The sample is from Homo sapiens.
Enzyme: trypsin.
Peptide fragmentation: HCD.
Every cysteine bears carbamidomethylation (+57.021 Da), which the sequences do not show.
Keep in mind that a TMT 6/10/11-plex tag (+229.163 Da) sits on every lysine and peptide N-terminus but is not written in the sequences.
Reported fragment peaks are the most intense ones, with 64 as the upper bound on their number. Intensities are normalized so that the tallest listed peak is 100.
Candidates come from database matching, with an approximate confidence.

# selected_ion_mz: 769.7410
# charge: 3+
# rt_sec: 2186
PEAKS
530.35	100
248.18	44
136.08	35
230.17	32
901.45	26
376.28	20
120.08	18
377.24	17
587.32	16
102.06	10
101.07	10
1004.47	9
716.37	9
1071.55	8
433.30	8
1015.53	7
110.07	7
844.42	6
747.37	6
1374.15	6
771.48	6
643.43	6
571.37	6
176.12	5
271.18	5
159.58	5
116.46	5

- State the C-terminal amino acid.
  Lysine (K).

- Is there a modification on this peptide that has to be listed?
  None.

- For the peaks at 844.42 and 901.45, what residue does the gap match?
  Subtraction gives 57.03, which matches the residue mass of glycine (G) (57.02).

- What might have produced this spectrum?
  1. DLEEAGGLGTEFSELPGK (99%)

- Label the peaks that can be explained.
  102.06: immonium E, 120.08: immonium F, 230.17: tag ion, 376.28: y1, 433.30: y2, 530.35: y3, 587.32: b3, 643.43: y4, 716.37: b4, 844.42: b6, 901.45: b7, 1071.55: b9

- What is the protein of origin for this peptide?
  Nestin (NES, P48681), residues 1143 to 1160.

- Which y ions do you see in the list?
  y1, y2, y3 and y4.